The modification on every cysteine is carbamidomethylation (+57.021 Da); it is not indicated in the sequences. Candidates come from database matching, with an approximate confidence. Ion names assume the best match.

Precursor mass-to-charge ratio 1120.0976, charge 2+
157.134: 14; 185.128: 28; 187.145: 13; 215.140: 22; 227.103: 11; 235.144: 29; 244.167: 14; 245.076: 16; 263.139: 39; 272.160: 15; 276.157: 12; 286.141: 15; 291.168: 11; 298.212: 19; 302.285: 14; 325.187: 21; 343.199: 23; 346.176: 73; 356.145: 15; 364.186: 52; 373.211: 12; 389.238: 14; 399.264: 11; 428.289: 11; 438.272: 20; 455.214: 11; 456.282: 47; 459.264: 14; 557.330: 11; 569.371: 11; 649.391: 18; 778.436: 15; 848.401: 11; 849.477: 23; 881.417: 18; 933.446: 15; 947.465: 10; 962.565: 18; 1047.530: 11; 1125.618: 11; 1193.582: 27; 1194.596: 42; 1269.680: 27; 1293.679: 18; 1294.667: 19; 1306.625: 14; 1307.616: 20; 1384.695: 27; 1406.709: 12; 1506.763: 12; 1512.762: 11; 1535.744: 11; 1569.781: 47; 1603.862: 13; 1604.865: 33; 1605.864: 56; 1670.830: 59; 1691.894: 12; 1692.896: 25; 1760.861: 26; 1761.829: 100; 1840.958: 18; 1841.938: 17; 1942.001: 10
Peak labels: 276.157: y(2) +EK | 389.238: y(3) +L | 649.391: y(5) +FL | 778.436: y(6) +E | 849.477: y(7) +A | 962.565: y(8) +L | 1125.618: y(9) +Y | 1269.680: y(11) +GS | 1384.695: y(12) +D | 1512.762: y(13) +Q | 1569.781: y(14) +G | 1670.830: y(15) +T | 1840.958: y(17) +GI | 1942.001: y(18) +T | 185.128: b(2) +AI | 298.212: b(3) +I | 399.264: b(4) +T | 456.282: b(5) +G | 569.371: b(6) +I | 438.272: b(5)-18 | 157.134: a(2) | 428.289: a(5) | 272.160: int ITG | 346.176: int SYL-18 | 364.186: int SYL | 373.211: int TGIT
Best match: AIITGITGQDGSYLAEFLLEK (confidence 99%)
Modifications: none; Elemental formula: C102H163N23O33; Theoretical neutral mass: 2238.1784 Da; Precursor mass error: +1.0 ppm; Neutral mass: 2238.181 Da; Order not shown by the fragments: A1-I2, G11-S12, F17-L18, E20-K21

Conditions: Sample from Ectocarpus siliculosus. Experimental condition: strain: Ec32; material: histones from isolated nuclei; extract: acid-extracted histones, SDS-PAGE gel band, protease digest. Protease: trypsin. Fragment spectra were generated by HCD and measured on Q Exactive HF-X.